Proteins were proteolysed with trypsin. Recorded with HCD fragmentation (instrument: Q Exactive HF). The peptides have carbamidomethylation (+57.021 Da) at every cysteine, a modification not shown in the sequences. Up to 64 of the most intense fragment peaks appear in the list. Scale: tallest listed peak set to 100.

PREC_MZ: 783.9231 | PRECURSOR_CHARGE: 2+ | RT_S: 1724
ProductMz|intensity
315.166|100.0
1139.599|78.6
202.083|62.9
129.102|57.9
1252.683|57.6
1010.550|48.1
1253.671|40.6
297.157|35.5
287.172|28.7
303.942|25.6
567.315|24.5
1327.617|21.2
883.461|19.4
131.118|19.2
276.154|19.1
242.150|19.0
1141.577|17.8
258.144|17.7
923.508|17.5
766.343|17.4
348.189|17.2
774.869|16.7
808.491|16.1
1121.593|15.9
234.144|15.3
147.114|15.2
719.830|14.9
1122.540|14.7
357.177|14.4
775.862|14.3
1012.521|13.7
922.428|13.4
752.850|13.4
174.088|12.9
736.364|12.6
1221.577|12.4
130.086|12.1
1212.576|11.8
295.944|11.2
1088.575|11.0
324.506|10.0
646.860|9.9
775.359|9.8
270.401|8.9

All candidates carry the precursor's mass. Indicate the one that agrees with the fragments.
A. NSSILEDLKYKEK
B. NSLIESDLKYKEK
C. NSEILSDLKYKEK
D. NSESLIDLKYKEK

B, that is, NSLIESDLKYKEK.

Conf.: confident, 99%
Peak labels:
315.166: b3
1139.599: y9
202.083: b2
129.102: y1-H2O
1252.683: y10
1010.550: y8
297.157: b3-H2O
287.172: a3
567.315: y4
276.154: y2
258.144: y2-H2O
923.508: y7
808.491: y6
1121.593: y9-H2O
147.114: y1
174.088: a2
130.086: y1-NH3